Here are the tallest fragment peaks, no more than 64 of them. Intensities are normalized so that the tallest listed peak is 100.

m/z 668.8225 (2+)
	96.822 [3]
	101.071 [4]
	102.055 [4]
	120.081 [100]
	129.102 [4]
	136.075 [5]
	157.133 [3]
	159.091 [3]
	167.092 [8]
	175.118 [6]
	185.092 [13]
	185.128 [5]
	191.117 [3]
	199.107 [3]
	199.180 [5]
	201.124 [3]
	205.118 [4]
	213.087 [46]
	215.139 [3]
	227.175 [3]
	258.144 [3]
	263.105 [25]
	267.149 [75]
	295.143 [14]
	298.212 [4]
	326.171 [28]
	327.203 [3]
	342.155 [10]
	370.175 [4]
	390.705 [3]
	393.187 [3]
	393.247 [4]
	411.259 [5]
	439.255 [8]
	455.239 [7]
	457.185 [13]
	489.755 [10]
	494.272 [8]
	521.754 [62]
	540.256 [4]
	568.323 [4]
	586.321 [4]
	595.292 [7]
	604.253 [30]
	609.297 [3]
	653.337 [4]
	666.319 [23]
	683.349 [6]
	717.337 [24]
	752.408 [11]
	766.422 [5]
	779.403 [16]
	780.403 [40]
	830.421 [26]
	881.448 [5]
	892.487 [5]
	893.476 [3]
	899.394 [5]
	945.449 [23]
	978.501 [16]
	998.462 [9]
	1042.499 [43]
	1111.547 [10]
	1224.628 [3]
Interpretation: FFPDLLFH[Carbamidomethyl]PM[Oxidation]
P(correct): 80%
Other possibilities: FFPDLLFH[Carbamidomethyl]P[Oxidation]M (prob. 10%)
The fragments leave the site open.
Ion assignments under the best match: 102.055: y1-CH4SO; 120.081: immonium F; 185.092: int PD-CO; 199.107: y2-CH4SO; 199.180: int LL-CO; 213.087: int PD; 227.175: int LL; 263.105: y2; 267.149: a2; 295.143: b2; 326.171: int PDL; 342.155: int FH[Carbamidomethyl]; 393.187: y3-CH4SO; 439.255: int PDLL; 455.239: int LFH[Carbamidomethyl]; 457.185: y3; 489.755: y8-CH4SO++; 521.754: y8++; 540.256: y4-CH4SO; 568.323: int LLFH[Carbamidomethyl]; 586.321: int PDLLF; 595.292: y9++; 604.253: y4; 653.337: y5-CH4SO; 717.337: y5; 766.422: y6-CH4SO; 780.403: int PDLLFH[Carbamidomethyl]; 830.421: y6; 881.448: y7-CH4SO; 945.449: y7; 978.501: y8-CH4SO; 1042.499: y8

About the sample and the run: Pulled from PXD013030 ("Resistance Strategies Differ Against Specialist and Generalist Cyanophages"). Sample conditions: organism: Synechococcus; treatment: uninfected. Peptides were produced with trypsin as the protease. Acquisition: HCD on Q Exactive.